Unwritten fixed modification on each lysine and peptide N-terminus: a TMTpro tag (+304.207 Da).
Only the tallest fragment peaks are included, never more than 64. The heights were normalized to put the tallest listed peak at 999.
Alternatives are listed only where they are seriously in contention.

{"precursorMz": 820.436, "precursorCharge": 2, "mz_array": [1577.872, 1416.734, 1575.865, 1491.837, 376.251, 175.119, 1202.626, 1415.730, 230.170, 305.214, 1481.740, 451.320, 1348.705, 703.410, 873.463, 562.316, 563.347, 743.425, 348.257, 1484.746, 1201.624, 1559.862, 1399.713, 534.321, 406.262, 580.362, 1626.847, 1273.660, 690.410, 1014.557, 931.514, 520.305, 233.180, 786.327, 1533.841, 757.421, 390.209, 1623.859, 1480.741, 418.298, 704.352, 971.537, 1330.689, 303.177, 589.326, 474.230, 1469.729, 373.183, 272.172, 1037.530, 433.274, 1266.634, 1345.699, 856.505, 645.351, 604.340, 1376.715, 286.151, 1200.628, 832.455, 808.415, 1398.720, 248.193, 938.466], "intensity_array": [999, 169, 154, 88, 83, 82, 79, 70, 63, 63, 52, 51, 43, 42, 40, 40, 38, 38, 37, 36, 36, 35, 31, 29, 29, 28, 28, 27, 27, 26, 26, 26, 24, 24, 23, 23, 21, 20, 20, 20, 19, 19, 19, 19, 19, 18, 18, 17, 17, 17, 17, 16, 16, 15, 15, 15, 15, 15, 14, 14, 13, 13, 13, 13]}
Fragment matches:
175.119  y1 +R
303.177  y2 +Q
390.209  y3 +S
604.340  y5 +LT
703.410  y6 +V
832.455  y7 +E
931.514  y8 +V
376.251  b1 +A
433.274  b2 +G
562.316  b3 +E
808.415  b5 +M(ox)V
286.151  y2-NH3
373.183  y3-NH3
474.230  y4-NH3
1014.557  y9-CH4SO
1200.628  y11-CH4SO
645.351  b4-CH4SO
873.463  b6-CH4SO
348.257  a1
534.321  a3
305.214  intact tag
Best match: AGEM(ox)VEVLTSQR, probability 99%
Modifications: oxidation on M4
Chemical formula: C62[13C]7H119N17[15N]2O24S
Protein match: SEC14-like 3 (S. cerevisiae) (Sec14l3, Q5SQ27)
Taxon: Mus musculus
Observed mass: 1638.857 Da

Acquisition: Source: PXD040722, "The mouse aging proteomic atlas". Biological source: Mus musculus. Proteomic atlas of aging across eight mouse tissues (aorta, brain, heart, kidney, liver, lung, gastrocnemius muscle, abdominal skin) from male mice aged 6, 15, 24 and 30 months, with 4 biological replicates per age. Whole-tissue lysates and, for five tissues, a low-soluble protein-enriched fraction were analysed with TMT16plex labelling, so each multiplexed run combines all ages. Experimental condition: strain: C57BL/6J; genotype: wild type; mixed in run: ages 6, 15, 24 and 30 months. Cleavage enzyme: trypsin. Measured on Orbitrap Fusion Lumos.